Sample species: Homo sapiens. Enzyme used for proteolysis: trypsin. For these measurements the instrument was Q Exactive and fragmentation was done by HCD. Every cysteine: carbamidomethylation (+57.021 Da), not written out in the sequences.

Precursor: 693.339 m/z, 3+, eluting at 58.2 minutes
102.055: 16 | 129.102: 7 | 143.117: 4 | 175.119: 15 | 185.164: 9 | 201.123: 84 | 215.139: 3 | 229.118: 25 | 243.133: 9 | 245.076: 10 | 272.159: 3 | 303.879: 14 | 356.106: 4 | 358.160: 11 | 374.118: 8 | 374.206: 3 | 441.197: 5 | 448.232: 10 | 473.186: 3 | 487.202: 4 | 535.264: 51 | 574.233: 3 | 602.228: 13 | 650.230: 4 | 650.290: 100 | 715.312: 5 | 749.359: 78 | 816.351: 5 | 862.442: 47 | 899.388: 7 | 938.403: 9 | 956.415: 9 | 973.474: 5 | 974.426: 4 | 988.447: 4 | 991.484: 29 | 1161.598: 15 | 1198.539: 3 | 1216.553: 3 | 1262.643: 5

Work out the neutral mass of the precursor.
Computed: 2076.995 Da. Method: (m/z − 1.00728) × 3.

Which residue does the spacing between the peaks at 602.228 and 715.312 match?
The observed gap, 113.084, agrees with the residue mass of leucine or isoleucine (L/I), 113.084.

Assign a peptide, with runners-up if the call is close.
DIEDELTTGLELVDSCIR (confident, 99%)

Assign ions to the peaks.
102.055 Imm-E | 175.119 y1+ | 201.123 a2+ | 215.139 internal LT | 229.118 b2+ | 243.133 internal IE | 245.076 internal ED | 272.159 internal TGL | 356.106 internal EDE-H2O | 358.160 b3+ | 374.118 internal EDE | 448.232 y3+ | 473.186 b4+ | 487.202 internal IEDE | 535.264 y4+ | 574.233 a5+ | 602.228 b5+ | 650.290 y5+ | 715.312 b6+ | 749.359 y6+ | 862.442 y7+ | 899.388 b8-H2O+ | 956.415 b9-H2O+ | 973.474 y8-H2O+ | 974.426 b9+ | 991.484 y8+ | 1161.598 y10+ | 1198.539 b11-H2O+ | 1216.553 b11+ | 1262.643 y11+